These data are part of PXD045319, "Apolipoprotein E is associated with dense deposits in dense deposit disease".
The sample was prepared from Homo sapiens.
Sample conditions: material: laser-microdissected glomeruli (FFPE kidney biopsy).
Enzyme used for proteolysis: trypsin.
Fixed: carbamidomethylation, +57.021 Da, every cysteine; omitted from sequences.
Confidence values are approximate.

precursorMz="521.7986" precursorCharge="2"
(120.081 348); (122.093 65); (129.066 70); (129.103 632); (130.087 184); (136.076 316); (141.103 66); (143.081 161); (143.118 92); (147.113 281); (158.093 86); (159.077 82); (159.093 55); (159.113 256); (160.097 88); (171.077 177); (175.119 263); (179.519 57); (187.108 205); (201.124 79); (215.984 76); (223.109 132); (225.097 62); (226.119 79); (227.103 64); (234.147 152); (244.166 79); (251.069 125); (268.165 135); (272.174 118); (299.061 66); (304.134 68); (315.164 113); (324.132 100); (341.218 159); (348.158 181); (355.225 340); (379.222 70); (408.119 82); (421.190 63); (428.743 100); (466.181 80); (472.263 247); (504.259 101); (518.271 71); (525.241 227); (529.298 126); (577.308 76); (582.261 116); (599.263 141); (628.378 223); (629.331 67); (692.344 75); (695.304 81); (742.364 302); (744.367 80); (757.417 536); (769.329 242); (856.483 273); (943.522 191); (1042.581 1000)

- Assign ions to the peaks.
  158.093 y1-17
159.113 a2
175.119 y1
187.108 b2
268.165 b3-18
272.174 y2
428.743 y7^2
472.263 y8^2
628.378 y5
757.417 y6
856.483 y7
943.522 y8

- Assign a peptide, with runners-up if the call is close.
  VSVEVEKPR (confident)

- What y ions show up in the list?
  y1, y2, y5, y6, y7 and y8.

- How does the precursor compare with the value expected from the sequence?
  The deviation from the calculated m/z of 521.7982 is +0.8 ppm.

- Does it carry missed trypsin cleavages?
  Count: 0.

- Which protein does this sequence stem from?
  Ketohexokinase (KHK, P50053), residues 168 to 176.